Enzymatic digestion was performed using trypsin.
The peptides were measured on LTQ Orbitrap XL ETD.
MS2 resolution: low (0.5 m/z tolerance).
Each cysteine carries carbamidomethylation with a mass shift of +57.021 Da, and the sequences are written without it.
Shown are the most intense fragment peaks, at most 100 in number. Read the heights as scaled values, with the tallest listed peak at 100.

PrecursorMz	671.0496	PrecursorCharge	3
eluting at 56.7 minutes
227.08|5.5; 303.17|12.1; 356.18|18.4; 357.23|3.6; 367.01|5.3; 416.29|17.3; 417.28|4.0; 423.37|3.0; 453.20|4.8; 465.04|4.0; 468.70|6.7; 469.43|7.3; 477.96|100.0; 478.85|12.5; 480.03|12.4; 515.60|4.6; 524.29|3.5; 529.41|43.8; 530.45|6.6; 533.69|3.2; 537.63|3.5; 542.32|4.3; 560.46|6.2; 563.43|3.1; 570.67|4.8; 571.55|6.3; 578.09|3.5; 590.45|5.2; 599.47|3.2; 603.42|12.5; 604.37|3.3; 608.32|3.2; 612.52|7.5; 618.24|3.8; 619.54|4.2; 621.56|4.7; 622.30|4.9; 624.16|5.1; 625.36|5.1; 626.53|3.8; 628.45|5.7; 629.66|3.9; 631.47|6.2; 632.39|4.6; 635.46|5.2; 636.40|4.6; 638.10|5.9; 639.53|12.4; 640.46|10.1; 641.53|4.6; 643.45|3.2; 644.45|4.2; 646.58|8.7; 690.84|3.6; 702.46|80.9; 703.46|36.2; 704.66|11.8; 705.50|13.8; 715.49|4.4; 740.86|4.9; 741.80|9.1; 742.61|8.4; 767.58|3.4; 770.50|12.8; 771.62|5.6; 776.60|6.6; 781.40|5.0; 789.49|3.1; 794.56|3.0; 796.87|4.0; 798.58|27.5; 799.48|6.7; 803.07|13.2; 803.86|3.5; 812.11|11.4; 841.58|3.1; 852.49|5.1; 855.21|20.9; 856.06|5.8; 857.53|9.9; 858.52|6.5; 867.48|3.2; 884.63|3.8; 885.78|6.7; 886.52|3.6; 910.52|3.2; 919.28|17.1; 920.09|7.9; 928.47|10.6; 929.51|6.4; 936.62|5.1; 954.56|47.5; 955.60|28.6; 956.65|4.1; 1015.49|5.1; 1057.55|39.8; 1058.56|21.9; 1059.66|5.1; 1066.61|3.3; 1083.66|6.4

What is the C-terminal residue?
It is arginine (R).

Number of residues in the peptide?
18 residues in total.

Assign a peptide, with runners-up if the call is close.
AAPHLLVPEEPSLQLIQR
Conf.: confident

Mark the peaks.
303.17 → y2
416.29 → y3
770.50 → y6
857.53 → y7
954.56 → y8
477.96 → y8^2+
1083.66 → y9
542.32 → y9^2+
886.52 → y15^2+
603.42 → b6
702.46 → b7
928.47 → b9
1057.55 → b10
741.80 → b14^2+
798.58 → b15^2+
855.21 → b16^2+
919.28 → b17^2+
936.62 → y8-18
646.58 → y11-18^2+
529.41 → y4 or b10^2+
417.28 → y3 13C
604.37 → b6 13C
703.46 → b7 13C
771.62 → y6 13C
858.52 → y7 13C
929.51 → b9 13C
955.60 → y8 13C
1058.56 → b10 13C

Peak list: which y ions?
y2, y3, y6, y7, y8, y9 and y15.